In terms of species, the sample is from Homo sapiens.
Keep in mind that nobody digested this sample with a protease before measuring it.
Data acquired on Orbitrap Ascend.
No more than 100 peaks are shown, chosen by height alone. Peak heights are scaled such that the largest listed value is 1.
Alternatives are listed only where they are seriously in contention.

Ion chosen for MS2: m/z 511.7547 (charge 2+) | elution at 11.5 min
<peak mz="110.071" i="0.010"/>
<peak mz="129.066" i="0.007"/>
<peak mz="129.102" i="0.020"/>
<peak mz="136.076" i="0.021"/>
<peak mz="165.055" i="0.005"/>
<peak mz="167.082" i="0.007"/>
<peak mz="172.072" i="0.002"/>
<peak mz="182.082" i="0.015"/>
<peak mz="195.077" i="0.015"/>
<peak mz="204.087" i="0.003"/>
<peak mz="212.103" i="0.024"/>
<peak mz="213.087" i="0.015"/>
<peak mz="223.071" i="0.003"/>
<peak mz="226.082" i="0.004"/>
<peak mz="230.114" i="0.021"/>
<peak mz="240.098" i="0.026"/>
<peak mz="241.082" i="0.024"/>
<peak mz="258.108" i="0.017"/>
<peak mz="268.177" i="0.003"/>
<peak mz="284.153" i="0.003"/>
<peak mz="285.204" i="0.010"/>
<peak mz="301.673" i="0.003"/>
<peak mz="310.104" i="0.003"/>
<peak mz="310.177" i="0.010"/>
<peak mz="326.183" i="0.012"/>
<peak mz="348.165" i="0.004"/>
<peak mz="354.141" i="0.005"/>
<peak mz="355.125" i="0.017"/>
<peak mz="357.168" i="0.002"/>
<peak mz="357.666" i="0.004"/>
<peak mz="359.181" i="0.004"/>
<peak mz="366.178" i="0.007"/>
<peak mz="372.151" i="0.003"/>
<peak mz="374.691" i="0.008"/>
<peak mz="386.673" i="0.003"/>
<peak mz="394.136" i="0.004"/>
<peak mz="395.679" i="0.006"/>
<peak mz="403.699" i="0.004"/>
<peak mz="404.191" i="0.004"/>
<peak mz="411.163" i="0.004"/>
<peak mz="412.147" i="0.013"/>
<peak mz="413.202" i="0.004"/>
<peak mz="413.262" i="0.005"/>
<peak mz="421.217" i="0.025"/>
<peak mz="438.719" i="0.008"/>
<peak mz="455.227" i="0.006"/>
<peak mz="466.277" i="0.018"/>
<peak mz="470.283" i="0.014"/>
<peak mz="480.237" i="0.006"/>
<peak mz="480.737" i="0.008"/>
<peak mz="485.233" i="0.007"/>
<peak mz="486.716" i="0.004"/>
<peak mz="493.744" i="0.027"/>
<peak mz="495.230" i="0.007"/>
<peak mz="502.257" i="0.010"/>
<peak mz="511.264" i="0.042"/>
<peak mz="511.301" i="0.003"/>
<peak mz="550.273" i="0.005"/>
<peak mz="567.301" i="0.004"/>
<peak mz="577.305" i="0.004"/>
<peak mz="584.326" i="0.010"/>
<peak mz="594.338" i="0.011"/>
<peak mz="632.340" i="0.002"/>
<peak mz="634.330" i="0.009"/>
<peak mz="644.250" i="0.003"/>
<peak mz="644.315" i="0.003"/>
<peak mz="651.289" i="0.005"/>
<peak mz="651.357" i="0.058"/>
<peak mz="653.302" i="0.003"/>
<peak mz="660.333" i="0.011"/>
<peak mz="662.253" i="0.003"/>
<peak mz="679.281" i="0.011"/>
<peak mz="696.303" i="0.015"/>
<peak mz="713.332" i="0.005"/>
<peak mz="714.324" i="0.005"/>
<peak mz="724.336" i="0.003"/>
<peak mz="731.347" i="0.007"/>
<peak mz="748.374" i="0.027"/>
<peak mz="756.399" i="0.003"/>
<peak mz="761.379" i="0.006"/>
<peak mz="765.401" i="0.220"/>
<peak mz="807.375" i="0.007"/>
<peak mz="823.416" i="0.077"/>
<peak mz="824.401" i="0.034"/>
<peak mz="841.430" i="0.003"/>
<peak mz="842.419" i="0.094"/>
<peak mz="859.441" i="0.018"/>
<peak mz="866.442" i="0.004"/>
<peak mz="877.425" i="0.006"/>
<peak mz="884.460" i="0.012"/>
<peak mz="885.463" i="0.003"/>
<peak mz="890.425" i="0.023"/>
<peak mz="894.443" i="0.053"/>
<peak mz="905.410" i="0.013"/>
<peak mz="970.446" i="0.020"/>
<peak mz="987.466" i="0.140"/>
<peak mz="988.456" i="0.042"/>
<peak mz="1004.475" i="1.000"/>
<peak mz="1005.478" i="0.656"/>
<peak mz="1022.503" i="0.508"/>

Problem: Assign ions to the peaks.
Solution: prec = 1022.503, y6 = 765.401, b7-H2O = 823.416, y5 = 651.357, y7 = 894.443, b7-NH3 = 824.401, y6-NH3 = 748.374, b2-H2O = 240.098, b7²⁺ = 421.217, b2-NH3 = 241.082, imm Y = 136.076, a2 = 230.114, y3 = 466.277, b2 = 258.108, b3-NH3 = 355.125, y1 = 182.082, b6-NH3 = 696.303, int(GQRK) = 470.283, b4-NH3 = 412.147, y5²⁺ = 326.183, y4 = 594.338, y2 = 310.177, y5-NH3 = 634.330, y7-H2O²⁺ = 438.719, y6-NH3²⁺ = 374.691, y7-NH3 = 877.425, b3-H2O = 354.141, int(QRK) = 413.262, b6 = 713.332, y4-NH3 = 577.305, b4-H2O = 411.163, b6-H2O²⁺ = 348.165, b7 = 841.430, b3 = 372.151, b6²⁺ = 357.168

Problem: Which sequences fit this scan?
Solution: QENGQRKY (0.99)

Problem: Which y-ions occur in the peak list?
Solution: y1, y2, y3, y4, y5, y6 and y7.